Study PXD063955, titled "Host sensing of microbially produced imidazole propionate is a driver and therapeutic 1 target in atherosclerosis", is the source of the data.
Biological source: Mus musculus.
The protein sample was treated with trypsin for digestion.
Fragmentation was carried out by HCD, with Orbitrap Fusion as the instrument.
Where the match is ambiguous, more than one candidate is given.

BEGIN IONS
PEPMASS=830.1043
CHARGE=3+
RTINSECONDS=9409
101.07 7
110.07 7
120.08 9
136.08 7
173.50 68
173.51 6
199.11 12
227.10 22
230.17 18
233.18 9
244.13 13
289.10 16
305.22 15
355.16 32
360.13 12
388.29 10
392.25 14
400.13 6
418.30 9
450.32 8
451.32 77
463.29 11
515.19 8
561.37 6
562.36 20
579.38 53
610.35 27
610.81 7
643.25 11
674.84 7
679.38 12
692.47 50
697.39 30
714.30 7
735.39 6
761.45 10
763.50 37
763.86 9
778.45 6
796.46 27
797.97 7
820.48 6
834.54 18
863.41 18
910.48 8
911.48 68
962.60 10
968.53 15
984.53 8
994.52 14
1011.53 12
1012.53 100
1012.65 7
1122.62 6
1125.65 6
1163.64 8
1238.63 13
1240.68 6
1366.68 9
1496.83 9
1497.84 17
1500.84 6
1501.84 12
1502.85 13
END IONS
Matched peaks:
y1 +K[TMTpro]: 451.32
y2 +Q: 579.38
y3 +L: 692.47
y4 +A: 763.50
y5 +A: 834.54
y6 +Q: 962.60
y7 +C[Carbamidomethyl]: 1122.62
b1 +[TMTpro]-S: 392.25
b2 +A: 463.29
b3 +F: 610.35
b4 +S: 697.39
b5 +V: 796.46
b6 +D: 911.48
b7 +T: 1012.53
b9 +PE: 1238.63
b10 +Q: 1366.68
y2-H2O: 561.37
y2-NH3: 562.36
b4-H2O: 679.38
b5-H2O: 778.45
b7-H2O: 994.52
int. TP: 199.11
int. PE: 227.10
int. QC[Carbamidomethyl]: 289.10
int. PEQ: 355.16
int. C[Carbamidomethyl]QA: 360.13
int. PEQC[Carbamidomethyl]: 515.19
int. PEQC[Carbamidomethyl]Q: 643.25
immonium Q: 101.07
immonium F: 120.08
tag ion: 305.22
Suggested sequence: [TMTpro]-SAFSVDTPEQC[Carbamidomethyl]QAALQK[TMTpro] (near certain)
Error: -0.6 ppm
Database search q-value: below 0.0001
Protein: Gem-associated protein 5 (Gemin5, Q8BX17)
Neutral mass: 2487.291 Da
Order not fixed by the main ion series: P8-E9